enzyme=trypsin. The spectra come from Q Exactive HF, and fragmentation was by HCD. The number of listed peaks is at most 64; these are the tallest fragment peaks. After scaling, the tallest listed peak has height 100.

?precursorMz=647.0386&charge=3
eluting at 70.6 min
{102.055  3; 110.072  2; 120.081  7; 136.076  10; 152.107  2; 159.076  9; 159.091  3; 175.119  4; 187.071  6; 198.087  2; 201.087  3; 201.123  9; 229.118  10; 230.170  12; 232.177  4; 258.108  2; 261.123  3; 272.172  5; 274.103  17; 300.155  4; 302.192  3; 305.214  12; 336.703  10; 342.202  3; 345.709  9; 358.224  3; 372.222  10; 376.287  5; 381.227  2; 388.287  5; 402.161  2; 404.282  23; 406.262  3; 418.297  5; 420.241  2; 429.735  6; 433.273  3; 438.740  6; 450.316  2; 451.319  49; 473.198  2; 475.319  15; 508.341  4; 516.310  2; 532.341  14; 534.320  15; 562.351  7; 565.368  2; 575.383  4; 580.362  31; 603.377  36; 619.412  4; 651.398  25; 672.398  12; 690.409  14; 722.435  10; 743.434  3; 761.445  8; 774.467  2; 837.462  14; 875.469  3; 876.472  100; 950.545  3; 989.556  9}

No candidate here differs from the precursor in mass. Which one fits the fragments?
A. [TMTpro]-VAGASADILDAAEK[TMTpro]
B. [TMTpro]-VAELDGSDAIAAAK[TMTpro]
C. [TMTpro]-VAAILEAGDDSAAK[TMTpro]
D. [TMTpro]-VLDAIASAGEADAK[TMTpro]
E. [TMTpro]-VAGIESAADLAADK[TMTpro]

A

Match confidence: 99%
Ion assignments:
ion	m/z
b7	876.472
y1	451.319
b4	603.377
y2	580.362
y3	651.398
b1	404.282
SAD internal	274.103
b2	475.319
b3	532.341
b5	690.409
y5	837.462
b5-H2O	672.398
whole tag	305.214
y4	722.435
DI internal	229.118
AS internal	159.076
b8	989.556
DI-CO internal	201.123
b6	761.445
y2-H2O	562.351
AD internal	187.071
a1	376.287
a4	575.383
ADI internal	300.155
imm. E	102.055
y6	950.545
b6-H2O	743.434
DIL internal	342.202
AE internal	201.087
DAA internal	258.108